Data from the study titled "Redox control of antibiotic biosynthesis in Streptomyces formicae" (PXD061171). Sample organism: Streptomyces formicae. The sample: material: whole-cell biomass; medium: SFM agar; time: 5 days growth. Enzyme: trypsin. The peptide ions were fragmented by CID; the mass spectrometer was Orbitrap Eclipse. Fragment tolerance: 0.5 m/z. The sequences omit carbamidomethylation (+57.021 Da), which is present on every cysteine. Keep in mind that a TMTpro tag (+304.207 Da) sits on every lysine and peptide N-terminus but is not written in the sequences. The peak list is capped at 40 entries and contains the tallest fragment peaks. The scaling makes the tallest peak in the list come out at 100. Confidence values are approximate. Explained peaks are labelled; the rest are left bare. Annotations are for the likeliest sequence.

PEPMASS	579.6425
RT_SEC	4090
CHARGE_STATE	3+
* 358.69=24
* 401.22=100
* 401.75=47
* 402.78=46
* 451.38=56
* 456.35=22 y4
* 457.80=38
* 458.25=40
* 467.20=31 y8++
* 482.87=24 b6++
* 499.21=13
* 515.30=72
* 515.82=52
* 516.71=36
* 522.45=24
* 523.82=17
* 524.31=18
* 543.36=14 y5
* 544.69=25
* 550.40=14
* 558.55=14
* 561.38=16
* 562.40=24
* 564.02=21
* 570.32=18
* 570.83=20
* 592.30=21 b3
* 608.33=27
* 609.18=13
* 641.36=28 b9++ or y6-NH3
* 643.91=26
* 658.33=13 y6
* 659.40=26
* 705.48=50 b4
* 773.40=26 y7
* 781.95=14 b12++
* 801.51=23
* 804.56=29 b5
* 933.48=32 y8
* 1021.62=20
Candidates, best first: {"TSVLVCDDSPLAR": "99%"}
Precursor mass error: -2.4 ppm | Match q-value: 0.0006 | From protein: DNA-binding response regulator, LuxR family (KY5_4856, A0A291QEG1) | Location: 2-14 | Precursor neutral mass: 1735.906 Da